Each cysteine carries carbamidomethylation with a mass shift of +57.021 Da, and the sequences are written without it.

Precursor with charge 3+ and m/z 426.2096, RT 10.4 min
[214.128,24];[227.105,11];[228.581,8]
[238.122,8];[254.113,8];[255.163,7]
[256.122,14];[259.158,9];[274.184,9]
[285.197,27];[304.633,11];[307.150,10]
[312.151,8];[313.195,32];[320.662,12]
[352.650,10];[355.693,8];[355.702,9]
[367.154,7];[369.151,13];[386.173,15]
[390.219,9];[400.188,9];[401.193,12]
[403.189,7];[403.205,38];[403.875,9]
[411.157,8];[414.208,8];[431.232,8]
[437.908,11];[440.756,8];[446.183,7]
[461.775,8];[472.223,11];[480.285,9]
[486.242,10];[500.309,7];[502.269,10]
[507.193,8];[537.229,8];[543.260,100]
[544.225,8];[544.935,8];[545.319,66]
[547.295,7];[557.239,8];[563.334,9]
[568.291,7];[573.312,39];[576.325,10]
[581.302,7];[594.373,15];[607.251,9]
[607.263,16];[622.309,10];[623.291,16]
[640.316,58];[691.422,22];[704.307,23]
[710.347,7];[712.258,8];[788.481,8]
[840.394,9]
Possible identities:
#1 GRVPYPGM[Oxidation]NNR, 0.99
Modifications: oxidation on M8
Chemical formula: C53H85N19O16S
Theoretical neutral mass: 1275.6142 Da
Error: -5.7 ppm
Share of listed intensity explained: 49%
Bonds covered: 5 of 10
Residues the ladder does not order: G1-R2, P4-Y5, G7-M8, N9-R11
Assigned peaks: b2 (214.128), a3 (285.197), b3 (313.195), y3-NH3 (386.173), y3 (403.205), y4-CH4SO (486.242), y5-CH4SO (543.260), a5 (545.319), b5 (573.312), y5 (607.263), y6-CH4SO (640.316), y6 (704.307), b7-NH3 (710.347)

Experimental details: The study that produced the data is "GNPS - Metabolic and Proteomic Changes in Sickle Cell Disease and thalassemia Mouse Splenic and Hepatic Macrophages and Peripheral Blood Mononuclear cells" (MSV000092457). This one is from Mus musculus. Conditions of this sample: material: spleen macrophages; health: beta-thalassemia; genotype: Hbbth3/+ (heterozygous beta1/beta2 globin deletion). Digestion protease: trypsin. The spectra were recorded on timsTOF Pro 2.